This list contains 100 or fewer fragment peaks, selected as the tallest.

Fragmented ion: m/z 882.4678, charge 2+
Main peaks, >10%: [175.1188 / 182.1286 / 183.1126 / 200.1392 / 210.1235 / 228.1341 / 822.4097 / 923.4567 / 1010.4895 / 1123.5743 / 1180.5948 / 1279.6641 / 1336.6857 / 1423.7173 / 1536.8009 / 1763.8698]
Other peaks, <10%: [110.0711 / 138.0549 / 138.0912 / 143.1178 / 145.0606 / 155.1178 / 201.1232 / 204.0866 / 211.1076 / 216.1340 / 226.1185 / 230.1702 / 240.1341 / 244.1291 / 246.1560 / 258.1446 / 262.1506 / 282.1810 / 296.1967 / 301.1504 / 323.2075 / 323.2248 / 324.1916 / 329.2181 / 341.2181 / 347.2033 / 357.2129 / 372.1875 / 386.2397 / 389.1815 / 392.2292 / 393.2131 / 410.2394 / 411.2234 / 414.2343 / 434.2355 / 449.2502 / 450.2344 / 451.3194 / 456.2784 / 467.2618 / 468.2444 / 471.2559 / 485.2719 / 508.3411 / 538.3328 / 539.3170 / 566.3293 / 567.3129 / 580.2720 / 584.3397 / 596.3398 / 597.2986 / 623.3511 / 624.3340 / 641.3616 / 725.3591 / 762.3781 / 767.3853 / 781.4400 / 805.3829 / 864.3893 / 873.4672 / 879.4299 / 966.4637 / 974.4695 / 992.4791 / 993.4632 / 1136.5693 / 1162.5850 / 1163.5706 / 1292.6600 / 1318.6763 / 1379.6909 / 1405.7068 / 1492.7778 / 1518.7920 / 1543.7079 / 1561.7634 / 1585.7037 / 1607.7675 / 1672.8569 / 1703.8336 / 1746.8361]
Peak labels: 145.0606 internal SG; 175.1188 y1; 183.1126 internal IS-H2O; 200.1392 a2; 201.1232 internal IS; 210.1235 b2-H2O; 211.1076 b2-NH3; 226.1185 internal PQ; 228.1341 b2; 240.1341 internal ISG-H2O; 244.1291 internal SGV; 246.1560 y2; 258.1446 internal ISG; 301.1504 internal SGVG; 323.2075 b3-H2O; 324.1916 b3-NH3; 341.2181 b3; 347.2033 y3; 357.2129 internal VISG; 389.1815 internal PQY; 410.2394 b4-H2O; 411.2234 b4-NH3; 434.2355 y4; 467.2618 b5-H2O; 468.2444 b5-NH3; 485.2719 b5; 566.3293 b6-H2O; 567.3129 b6-NH3; 580.2720 y5-NH3; 584.3397 b6; 597.2986 y5; 623.3511 b7-H2O; 624.3340 b7-NH3; 641.3616 b7; 725.3591 y6; 805.3829 y7-NH3; 822.4097 y7; 873.4672 prec-H2O^2+; 923.4567 y8; 992.4791 y9-H2O; 993.4632 y9-NH3; 1010.4895 y9; 1123.5743 y10; 1162.5850 y11-H2O; 1163.5706 y11-NH3; 1180.5948 y11; 1279.6641 y12; 1318.6763 y13-H2O; 1336.6857 y13; 1405.7068 y14-H2O; 1423.7173 y14; 1518.7920 b15; 1536.8009 y15
Putative peptide: QVISGVGISTPQYSTAR (very strong, 99%)
Formula: C76H126N22O26 | Precursor error: -0.2 ppm | Backbone bonds with an ion: 15 of 16 | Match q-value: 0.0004 | Neutral mass: 1762.921 Da

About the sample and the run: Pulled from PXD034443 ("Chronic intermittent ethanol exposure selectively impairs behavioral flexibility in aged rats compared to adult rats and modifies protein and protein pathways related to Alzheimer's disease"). Origin (species): Rattus norvegicus. Sample conditions: material: hippocampus; time: young adult (8 weeks old at start); tmt mix: ethanol gavage and water gavage rats; fraction: 16. Protease used: trypsin. Instrument of acquisition: Q Exactive HF.